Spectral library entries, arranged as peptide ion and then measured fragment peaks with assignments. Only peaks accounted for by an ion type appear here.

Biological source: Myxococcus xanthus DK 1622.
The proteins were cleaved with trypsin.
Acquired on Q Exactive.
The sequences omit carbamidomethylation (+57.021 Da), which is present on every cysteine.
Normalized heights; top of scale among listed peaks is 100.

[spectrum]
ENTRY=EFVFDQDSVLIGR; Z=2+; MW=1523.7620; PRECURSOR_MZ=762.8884
Product m/z  Int. %       ion
--------------------------------------
277.118      100          b2
249.123      86           a2
1149.589     82           y10
120.081      69           immonium F
1002.521     60           y9
232.140      58           y2
644.410      39           y6
887.495      37           y8
759.435      29           y7
458.308      27           y4
259.108      24           b2-18
345.224      22           y3
1248.657     21           y11
175.119      19           y1
219.149      19           int. FV-28
376.187      18           b3
358.176      17           b3-18
870.470      11           y8-17
247.144      11           int. FV
213.160      10           int. VL
185.165      9            int. VL-28
557.377      8            y5
362.170      7            int. VFD
171.113      5            int. IG
263.103      5            int. FD
Posterior probability: 0.99

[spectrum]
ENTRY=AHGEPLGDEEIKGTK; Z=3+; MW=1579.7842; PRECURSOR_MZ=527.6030
Product m/z  Int. %       ion
--------------------------------------
209.104      100          b2
129.103      69           y1-18
395.168      65           b4
976.496      47           y9
305.182      40           y3
593.819      37           y11^2+
492.220      35           b5
433.277      30           y4
181.109      29           a2
110.072      28           immonium H
183.149      27           int. PL-28
147.113      25           y1
546.362      24           y5
675.405      21           y6
393.722      20           y7-18^2+
130.087      19           y1-17
266.125      17           b3
777.352      16           b8
804.449      16           y7
211.145      14           int. PL
383.193      13           int. PLGD
919.474      12           y8
605.306      12           b6
246.614      12           b5^2+
377.157      12           b4-18
173.056      11           int. GD
159.077      11           int. GT
431.142      10           int. GDEE
324.130      10           int. HGE
488.753      10           y9^2+
284.123      10           int. GEP
662.322      9            b7
1089.581     9            y10
402.726      9            y7^2+
Posterior probability: 0.99

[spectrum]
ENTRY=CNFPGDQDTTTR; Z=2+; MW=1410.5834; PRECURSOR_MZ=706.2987
Product m/z  Int. %       ion
--------------------------------------
990.448      100          y9
275.081      78           b2
422.149      29           b3
495.728      26           y9^2+
893.395      17           y8
258.054      15           b2-17
721.347      15           y6
133.043      14           a1
1137.515     12           y10
478.262      12           y4
120.081      10           immonium F
394.155      8            a3
405.123      7            b3-17
175.119      6            y1
569.262      6            y10^2+
836.371      4            y7
593.290      4            y5
257.070      4            b2-18
972.431      3            y9-18
377.215      3            y3
973.414      3            y9-17
247.086      3            a2
513.195      3            int. PGDQD
Posterior probability: 0.99

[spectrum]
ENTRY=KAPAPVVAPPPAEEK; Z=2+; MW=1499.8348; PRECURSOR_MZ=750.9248
Product m/z  Int. %       ion
--------------------------------------
767.392      100          y7
1133.618     40           y11
129.102      36           y1-18
838.425      25           y8
567.313      25           y11^2+
535.325      20           int. PAPVVA
937.497      18           y9
296.198      17           int. PVV
367.235      15           int. APVV
368.230      15           b4
670.337      13           y6
734.457      12           b8
365.219      11           int. PAPV
240.134      11           int. APA
651.357      10           y13^2+
147.113      9            y1
1301.712     9            y13
323.207      6            b7-18^2+
258.145      6            y2-18
351.202      6            b4-17
276.156      5            y2
Posterior probability: 0.99

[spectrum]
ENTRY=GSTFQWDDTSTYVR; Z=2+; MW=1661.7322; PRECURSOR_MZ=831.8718
Product m/z  Int. %       ion
--------------------------------------
1142.510     100          y9
956.431      50           y8
120.081      44           immonium F
228.098      42           b3-18
726.377      35           y6
1270.568     30           y10
841.404      28           y7
175.119      25           y1
276.134      19           int. FQ
1253.549     19           y10-17
221.128      17           int. TF-28
375.166      14           b4-18
437.251      12           y3
246.108      12           b3
538.300      11           y4
625.331      10           y5
1252.565     8            y10-18
626.781      8            y10-18^2+
274.187      8            y2
249.123      7            int. TF
1417.627     7            y11
159.092      7            immonium W
393.176      6            b4
359.171      6            int. TFQ-18
377.182      5            int. TFQ
136.076      5            immonium Y
Posterior probability: 0.99